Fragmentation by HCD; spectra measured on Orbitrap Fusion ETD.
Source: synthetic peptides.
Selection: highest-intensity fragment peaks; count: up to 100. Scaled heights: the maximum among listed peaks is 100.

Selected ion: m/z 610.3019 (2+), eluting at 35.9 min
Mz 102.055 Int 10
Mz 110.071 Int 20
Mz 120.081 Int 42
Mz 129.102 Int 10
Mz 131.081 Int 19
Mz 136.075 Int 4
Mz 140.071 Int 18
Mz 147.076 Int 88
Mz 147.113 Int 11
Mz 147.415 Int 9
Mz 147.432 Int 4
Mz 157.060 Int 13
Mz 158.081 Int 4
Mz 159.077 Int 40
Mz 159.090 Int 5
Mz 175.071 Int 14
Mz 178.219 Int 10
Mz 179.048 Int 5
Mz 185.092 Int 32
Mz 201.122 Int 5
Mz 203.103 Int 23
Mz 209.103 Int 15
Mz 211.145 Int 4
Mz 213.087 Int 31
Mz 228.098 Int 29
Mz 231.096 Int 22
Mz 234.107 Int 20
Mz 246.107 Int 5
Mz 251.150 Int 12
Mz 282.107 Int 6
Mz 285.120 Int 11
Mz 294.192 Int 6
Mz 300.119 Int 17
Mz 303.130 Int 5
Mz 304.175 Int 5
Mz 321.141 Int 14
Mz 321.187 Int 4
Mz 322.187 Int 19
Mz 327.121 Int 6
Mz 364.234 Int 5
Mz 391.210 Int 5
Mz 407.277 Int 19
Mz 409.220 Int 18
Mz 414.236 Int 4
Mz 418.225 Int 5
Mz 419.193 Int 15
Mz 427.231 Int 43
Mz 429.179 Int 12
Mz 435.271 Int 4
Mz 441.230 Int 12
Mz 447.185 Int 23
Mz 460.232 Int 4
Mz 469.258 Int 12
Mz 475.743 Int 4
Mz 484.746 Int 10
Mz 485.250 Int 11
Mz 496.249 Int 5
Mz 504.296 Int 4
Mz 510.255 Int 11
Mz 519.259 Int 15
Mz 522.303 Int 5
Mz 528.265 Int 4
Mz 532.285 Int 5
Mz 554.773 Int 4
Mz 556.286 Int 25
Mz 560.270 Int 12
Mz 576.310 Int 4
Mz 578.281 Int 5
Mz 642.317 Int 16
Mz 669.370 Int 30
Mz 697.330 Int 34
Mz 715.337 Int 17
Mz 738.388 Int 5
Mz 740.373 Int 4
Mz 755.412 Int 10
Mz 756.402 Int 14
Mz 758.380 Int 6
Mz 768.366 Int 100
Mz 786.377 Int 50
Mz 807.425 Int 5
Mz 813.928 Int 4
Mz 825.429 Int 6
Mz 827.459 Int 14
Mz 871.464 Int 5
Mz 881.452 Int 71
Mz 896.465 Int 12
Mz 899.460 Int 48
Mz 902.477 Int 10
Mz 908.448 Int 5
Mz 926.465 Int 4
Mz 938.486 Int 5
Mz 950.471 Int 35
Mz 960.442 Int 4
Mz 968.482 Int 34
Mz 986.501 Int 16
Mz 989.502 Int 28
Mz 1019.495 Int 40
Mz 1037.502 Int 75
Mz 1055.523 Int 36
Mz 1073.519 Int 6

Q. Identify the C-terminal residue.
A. G (glycine).

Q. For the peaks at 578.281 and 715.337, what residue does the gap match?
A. The distance between the peaks is 137.056, which fits the residue mass of histidine (H), 137.059.

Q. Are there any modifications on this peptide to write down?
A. Nope.

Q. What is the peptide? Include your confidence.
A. ETSFIHAISSAG, probability 99%

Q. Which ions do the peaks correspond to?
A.
- a1, 102.055
- Imm-H, 110.071
- Imm-F, 120.081
- int. SA-CO, 131.081
- y2, 147.076
- int. SS-H2O, 157.060
- int. SA, 159.077
- int. SS, 175.071
- int. IS, 201.122
- a2, 203.103
- int. HA, 209.103
- b2-H2O, 213.087
- int. SSA-H2O, 228.098
- b2, 231.096
- y3, 234.107
- int. SSA, 246.107
- int. IH, 251.150
- b3-H2O, 300.119
- y4-H2O, 303.130
- y4, 321.141
- int. IHA, 322.187
- int. HAIS, 409.220
- int. IHAI, 435.271
- b8-H2O++, 441.230
- b4-H2O, 447.185
- int. FIHA, 469.258
- b9-H2O++, 484.746
- int. SFIH, 485.250
- b10-H2O++, 528.265
- b5-H2O, 560.270
- b5, 578.281
- y7, 642.317
- b6-H2O, 697.330
- b6, 715.337
- y8, 755.412
- a7, 758.380
- b7-H2O, 768.366
- b7, 786.377
- a8, 871.464
- b8-H2O, 881.452
- b8, 899.460
- y9, 902.477
- b9-H2O, 968.482
- b9, 986.501
- y10, 989.502
- b10-H2O, 1055.523
- b10, 1073.519

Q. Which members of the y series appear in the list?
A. y2, y3, y4, y7, y8, y9 and y10.